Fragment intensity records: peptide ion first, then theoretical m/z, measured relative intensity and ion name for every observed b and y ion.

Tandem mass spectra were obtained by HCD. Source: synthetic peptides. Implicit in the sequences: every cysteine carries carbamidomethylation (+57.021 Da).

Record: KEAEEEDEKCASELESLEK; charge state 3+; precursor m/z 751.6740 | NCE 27
147.1128	32	y1
258.1448	20	b2
276.1554	22	y2
329.1819	13	b3
458.2245	10	b4
476.2715	25	y4
583.2739	32	y10 2+
587.2672	16	b5
605.3141	19	y5
624.7561	35	b10 2+
647.3214	37	y11 2+
660.2747	45	b11 2+
711.8427	91	y12 2+
716.3098	19	b6
718.3981	17	y6
768.3120	17	b13 2+
831.3367	67	b7
847.4407	19	y7
889.3752	12	b15 2+
898.3987	23	y15 2+
934.4728	66	y8
960.3793	37	b8
962.9200	21	y16 2+
989.4333	14	b17 2+
998.4386	72	y17 2+
1005.5099	51	y9
1053.9546	36	b18 2+
1062.9598	100	y18 2+
1088.4742	25	b9
1165.5405	58	y10

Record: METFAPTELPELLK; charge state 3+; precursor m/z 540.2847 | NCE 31
147.1128	16	y1
260.1969	10	y2
261.0904	52	b2
300.1918	27	y5 2+
356.7338	3	y6 2+
362.1380	7	b3
373.2809	10	y3
502.3235	4	y4
509.2065	1	b4
520.3054	1	y9 2+
580.2435	7	b5
599.3763	100	y5
712.4603	23	y6
841.5029	10	y7
942.5506	1	y8
1039.6034	1	y9

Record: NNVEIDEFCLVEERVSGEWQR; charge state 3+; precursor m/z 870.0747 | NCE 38
175.1190	32	y1
229.0931	100	b2
303.1775	5	y2
328.1616	40	b3
457.2041	8	b4
489.2568	21	y3
509.2649	12	y8 2+
573.7861	21	y9 2+
638.3074	4	y10 2+
675.3209	5	y5
687.8417	9	y11 2+
744.3837	7	y12 2+
762.3529	11	y6
824.3990	12	y13 2+
861.4213	11	y7
897.9332	22	y14 2+
962.4545	35	y15 2+
1017.5225	2	y8
1019.9680	33	y16 2+
1076.5100	31	y17 2+
1141.0314	31	y18 2+
1146.5651	3	y9
1190.5656	14	y19 2+

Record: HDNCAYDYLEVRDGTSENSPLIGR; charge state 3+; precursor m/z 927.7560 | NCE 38
175.1190	40	y1
232.1404	22	y2
253.0931	100	b2
527.1667	10	b4
555.3613	18	y5
642.3933	9	y6
701.3577	9	y13 2+
750.8919	47	y14 2+
756.4363	17	y7
871.9552	15	y16 2+
876.2941	16	b7
953.4869	70	y17 2+
1011.0004	17	y18 2+
1092.5320	18	y19 2+
1128.0505	13	y20 2+
1130.5801	40	y11
1245.6069	17	y12
1265.0874	22	y22 2+
1322.6008	21	y23 2+